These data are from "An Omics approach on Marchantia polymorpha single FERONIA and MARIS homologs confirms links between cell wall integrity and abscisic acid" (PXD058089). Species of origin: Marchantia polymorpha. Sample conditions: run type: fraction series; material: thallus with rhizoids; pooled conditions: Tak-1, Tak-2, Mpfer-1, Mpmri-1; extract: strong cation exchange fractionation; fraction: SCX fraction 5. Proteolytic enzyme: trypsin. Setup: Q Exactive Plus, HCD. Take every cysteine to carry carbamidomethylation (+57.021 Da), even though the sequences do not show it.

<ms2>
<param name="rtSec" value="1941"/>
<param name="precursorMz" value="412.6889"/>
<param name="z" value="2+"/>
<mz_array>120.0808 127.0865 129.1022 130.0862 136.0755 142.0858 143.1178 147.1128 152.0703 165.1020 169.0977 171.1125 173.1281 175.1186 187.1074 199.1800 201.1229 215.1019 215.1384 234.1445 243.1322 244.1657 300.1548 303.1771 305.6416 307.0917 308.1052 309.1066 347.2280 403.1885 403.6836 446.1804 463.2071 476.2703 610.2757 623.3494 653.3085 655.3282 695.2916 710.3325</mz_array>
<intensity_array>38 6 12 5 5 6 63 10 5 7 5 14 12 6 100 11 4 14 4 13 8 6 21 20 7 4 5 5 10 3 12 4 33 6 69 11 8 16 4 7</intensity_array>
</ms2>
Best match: DVFCAGR, 98%
PTMs: only the fixed ones | Calculated mass: 823.3647 Da | Matched intensity: 51% | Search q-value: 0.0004 | Neutral mass: 823.363 Da | Stretches of unproven order: D1-V2, A5-G6
Interpreted peaks: 187.1074 -> a2, 610.2757 -> y5, 120.0808 -> Imm-F, 463.2071 -> y4, 303.1771 -> y3, 215.1019 -> b2, 403.6836 -> precursor-H2O++, 305.6416 -> y5++, 175.1186 -> y1, 308.1052 -> int. FC, 446.1804 -> y4-NH3